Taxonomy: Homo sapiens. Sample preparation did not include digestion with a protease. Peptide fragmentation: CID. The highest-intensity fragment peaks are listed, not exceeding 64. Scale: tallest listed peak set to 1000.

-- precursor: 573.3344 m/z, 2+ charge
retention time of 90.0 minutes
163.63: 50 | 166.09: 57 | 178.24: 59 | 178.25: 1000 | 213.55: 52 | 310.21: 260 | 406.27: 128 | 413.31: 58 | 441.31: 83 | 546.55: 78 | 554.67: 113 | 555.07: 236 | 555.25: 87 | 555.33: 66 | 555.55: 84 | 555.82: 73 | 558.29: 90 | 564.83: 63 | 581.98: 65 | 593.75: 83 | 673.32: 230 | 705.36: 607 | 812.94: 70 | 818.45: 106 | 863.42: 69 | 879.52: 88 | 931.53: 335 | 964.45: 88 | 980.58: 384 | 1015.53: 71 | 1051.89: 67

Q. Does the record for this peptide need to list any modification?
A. No reportable modification.

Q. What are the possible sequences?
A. LTLLFKYTF (confidence 99%)

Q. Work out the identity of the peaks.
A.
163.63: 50 [?] | 166.09: 57 [y1] | 178.24: 59 [?] | 178.25: 1000 [?] | 213.55: 52 [?] | 310.21: 260 [b3-H2O] | 406.27: 128 [?] | 413.31: 58 [a4] | 441.31: 83 [b4] | 546.55: 78 [?] | 554.67: 113 [?] | 555.07: 236 [?] | 555.25: 87 [?] | 555.33: 66 [?] | 555.55: 84 [?] | 555.82: 73 [?] | 558.29: 90 [y4] | 564.83: 63 [precursor-NH3++] | 581.98: 65 [?] | 593.75: 83 [?] | 673.32: 230 [?] | 705.36: 607 [y5] | 812.94: 70 [?] | 818.45: 106 [y6] | 863.42: 69 [?] | 879.52: 88 [b7] | 931.53: 335 [y7] | 964.45: 88 [?] | 980.58: 384 [b8] | 1015.53: 71 [y8-NH3] | 1051.89: 67 [?]

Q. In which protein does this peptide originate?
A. Exportin-6 (XPO6, Q96QU8), residues 398 to 406.

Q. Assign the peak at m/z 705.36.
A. The m/z 705.36 peak is y5, meaning the last 5 residues (FKYTF), charge 1+.

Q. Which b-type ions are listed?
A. b4, b7 and b8.

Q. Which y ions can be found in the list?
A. y1, y4, y5, y6 and y7.